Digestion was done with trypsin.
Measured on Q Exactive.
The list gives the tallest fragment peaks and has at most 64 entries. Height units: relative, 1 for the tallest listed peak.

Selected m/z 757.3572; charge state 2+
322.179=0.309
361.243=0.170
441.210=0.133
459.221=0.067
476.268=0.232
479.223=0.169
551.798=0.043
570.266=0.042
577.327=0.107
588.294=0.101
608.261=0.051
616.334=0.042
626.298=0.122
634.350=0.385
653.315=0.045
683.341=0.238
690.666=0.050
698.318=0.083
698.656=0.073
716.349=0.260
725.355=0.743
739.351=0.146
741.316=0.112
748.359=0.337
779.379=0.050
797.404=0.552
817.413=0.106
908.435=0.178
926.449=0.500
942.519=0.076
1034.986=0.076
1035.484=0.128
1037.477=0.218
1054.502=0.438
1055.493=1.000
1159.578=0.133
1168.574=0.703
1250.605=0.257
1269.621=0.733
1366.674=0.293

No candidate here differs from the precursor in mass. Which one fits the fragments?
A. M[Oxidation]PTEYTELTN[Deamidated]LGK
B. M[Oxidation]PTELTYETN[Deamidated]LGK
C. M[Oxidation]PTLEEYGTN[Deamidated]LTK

Best fit: C
Count of matched b and y ions: 3 for A, 4 for B and 11 for C.

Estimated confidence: very strong
Fragment annotation: 1055.493 is y9, 725.355 is parent-64^2+, 1269.621 is y11, 1168.574 is y10, 797.404 is y7, 926.449 is y8, 634.350 is y6, 748.359 is parent-18^2+, 1366.674 is y12, 476.268 is y4, 1037.477 is y9-18, 908.435 is y8-18, 361.243 is y3, 441.210 is b4-18, 626.298 is y11-18^2+, 577.327 is y5, 459.221 is b4, 779.379 is y7-18, 653.315 is b6-64, 616.334 is y6-18, 570.266 is b5-18